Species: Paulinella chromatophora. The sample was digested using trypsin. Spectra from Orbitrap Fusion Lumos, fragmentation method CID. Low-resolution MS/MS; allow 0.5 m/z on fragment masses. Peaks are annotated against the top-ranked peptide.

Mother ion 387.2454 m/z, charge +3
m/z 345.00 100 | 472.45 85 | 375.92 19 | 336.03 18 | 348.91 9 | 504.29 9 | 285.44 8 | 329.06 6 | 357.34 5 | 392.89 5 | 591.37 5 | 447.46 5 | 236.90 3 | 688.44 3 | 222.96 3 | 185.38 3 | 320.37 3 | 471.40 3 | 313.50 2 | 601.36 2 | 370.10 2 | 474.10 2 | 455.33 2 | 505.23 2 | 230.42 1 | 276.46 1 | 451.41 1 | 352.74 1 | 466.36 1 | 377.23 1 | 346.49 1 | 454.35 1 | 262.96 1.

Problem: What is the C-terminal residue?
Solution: Residue: lysine (K).

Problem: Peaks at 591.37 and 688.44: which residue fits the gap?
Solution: Observed difference: 97.07. Matching residue: proline (P). Residue mass: 97.05.

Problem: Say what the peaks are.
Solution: 447.46 -> y2 +AK[TMT6plex] | 504.29 -> y3 +G | 591.37 -> y4 +S | 688.44 -> y5 +P | 345.00 -> y5++ | 472.45 -> b2 +NK[TMT6plex] | 236.90 -> b2++ | 285.44 -> b3++ +P | 329.06 -> b4++ +S | 357.34 -> b5++ +G | 392.89 -> b6++ +A | 336.03 -> y5-H2O++ or y5-NH3++ | 505.23 -> y3 iso1

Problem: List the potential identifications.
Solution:
- NK[TMT6plex]PSGAK[TMT6plex] (98%)